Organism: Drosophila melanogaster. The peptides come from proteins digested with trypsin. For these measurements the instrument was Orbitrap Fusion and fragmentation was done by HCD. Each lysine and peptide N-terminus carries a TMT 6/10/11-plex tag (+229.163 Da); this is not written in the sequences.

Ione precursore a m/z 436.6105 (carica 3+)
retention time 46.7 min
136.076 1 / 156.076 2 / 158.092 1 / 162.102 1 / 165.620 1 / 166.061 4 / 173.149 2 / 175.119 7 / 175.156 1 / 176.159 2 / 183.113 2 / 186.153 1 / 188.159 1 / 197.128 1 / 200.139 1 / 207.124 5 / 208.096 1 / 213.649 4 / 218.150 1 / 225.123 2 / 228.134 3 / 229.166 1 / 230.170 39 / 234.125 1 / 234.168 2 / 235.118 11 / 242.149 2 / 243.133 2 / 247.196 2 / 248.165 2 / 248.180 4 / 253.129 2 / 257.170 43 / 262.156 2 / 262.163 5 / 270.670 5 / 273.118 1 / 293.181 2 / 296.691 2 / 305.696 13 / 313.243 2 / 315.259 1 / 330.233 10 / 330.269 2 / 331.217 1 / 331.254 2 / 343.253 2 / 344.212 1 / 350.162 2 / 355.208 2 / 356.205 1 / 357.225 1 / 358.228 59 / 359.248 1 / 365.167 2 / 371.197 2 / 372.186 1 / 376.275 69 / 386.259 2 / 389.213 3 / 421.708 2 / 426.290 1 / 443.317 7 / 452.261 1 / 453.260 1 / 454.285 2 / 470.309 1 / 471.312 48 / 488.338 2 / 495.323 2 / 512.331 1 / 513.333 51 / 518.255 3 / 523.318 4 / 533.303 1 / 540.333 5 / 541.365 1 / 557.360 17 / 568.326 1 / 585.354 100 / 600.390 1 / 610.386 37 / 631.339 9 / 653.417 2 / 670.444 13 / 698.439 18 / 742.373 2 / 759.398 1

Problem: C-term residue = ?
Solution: Lysine, i.e. K.

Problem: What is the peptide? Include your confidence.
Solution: QLNLPHK [0.98]

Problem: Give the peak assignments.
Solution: 585.354 b3, 376.275 y1, 358.228 b1, 513.333 y2, 471.312 b2, 257.170 y2++, 230.170 tag ion, 610.386 y3, 698.439 b4, 557.360 a3, 670.444 a4, 305.696 y3++, 235.118 internal PH, 330.233 a1, 443.317 a2, 207.124 internal PH-CO, 228.134 internal LN, 495.323 y2-H2O, 454.285 b2-NH3, 359.248 y1-NH3, 568.326 b3-NH3, 200.139 internal LN-CO

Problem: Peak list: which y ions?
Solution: y1, y2 and y3.

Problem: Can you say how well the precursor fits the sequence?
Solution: Calculated m/z 436.6115 implies an error of -2.3 ppm.

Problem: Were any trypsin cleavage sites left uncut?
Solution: No missed cleavages.

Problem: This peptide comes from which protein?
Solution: Mitochondrial DNA helicase (mtDNA-helicase, Q9VL76), residues 52 to 58.